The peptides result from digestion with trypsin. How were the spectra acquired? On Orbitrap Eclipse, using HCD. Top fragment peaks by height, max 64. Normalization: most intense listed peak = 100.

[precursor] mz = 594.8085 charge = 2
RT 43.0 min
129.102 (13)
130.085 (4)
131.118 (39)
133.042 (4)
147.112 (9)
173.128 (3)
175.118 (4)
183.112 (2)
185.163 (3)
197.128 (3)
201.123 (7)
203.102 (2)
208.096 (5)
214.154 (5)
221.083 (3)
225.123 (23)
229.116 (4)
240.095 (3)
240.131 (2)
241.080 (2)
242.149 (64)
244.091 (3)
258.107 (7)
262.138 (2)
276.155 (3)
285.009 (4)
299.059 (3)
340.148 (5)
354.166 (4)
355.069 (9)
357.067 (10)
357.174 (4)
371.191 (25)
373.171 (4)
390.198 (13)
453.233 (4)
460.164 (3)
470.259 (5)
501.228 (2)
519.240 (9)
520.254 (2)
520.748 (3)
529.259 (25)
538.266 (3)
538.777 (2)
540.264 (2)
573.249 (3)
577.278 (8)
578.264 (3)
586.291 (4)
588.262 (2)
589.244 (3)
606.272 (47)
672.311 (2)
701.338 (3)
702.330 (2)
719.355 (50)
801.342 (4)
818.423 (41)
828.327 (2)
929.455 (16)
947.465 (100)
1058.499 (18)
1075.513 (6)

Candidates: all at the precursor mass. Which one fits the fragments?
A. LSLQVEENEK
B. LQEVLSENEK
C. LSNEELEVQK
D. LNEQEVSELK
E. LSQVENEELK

Option: B; peptide: LQEVLSENEK. Matching b and y ions: 7 for A, 12 for B, 5 for C, 4 for D and 4 for E.

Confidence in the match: secure, 99%
Explained peaks: 947.465: y8; 242.149: b2; 719.355: y6; 606.272: y5; 818.423: y7; 529.259: y9-H2O^2+; 371.191: b3; 225.123: b2-NH3; 1058.499: y9-NH3; 929.455: y8-H2O; 129.102: y1-H2O; 390.198: y3; 519.240: y4; 147.112: y1; 201.123: internal LS; 258.107: internal QE; 470.259: b4; 214.154: a2; 586.291: p-NH3^2+; 357.174: internal QEV; 130.085: y1-NH3; 373.171: y3-NH3; 354.166: b3-NH3; 229.116: internal EV; 453.233: b4-NH3; 173.128: internal LS-CO; 701.338: y6-H2O; 244.091: internal EN; 276.155: y2; 460.164: internal SENE; 538.266: y9^2+; 589.244: y5-NH3; 702.330: y6-NH3; 183.112: internal LS-H2O; 501.228: y4-H2O; 588.262: y5-H2O